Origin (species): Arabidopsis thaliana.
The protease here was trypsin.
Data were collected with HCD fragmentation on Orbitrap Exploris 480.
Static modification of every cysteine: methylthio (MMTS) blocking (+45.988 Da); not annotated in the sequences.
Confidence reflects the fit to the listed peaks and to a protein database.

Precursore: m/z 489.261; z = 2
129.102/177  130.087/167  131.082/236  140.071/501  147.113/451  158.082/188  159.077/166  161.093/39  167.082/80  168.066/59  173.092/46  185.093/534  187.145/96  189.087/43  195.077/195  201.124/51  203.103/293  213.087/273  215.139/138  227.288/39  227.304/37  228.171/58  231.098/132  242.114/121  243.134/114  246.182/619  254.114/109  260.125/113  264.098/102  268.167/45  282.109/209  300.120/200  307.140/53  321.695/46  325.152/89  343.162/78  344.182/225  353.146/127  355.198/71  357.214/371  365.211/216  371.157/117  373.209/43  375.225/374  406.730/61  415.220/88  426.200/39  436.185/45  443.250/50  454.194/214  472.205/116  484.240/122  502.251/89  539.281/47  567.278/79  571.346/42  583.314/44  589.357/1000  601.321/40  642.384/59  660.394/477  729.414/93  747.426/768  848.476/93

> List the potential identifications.
ETSATIEVK
Estimated confidence: near certain, 99%
Not ruled out: -

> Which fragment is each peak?
y1-H2O 129.10
y1-NH3 130.09
internal SA-CO 131.08
y1 147.11
internal SA 159.08
internal TS-CO 161.09
internal AT 173.09
internal TI-CO 187.15
internal TS 189.09
a2 203.10
b2-H2O 213.09
internal TI 215.14
y2-H2O 228.17
b2 231.10
internal TSA-H2O 242.11
internal IE 243.13
y2 246.18
internal TSA 260.13
b3-H2O 300.12
y6-H2O 2+ 321.70
internal TIE 344.18
y3-H2O 357.21
y7-H2O 2+ 365.21
b4-H2O 371.16
internal SATI 373.21
y3 375.23
internal ATIE 415.22
internal TIEV 443.25
b5-H2O 472.21
y5-H2O 571.35
y5 589.36
y6-H2O 642.38
y6 660.39
y7-H2O 729.41
y7 747.43
y8 848.48

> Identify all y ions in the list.
y1, y2, y3, y5, y6, y7 and y8.

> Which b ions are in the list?
b2.

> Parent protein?
Lipoyl-binding domain-containing protein (Q9LW10), residues 65 to 73 (other genes whose proteins hold it: 3).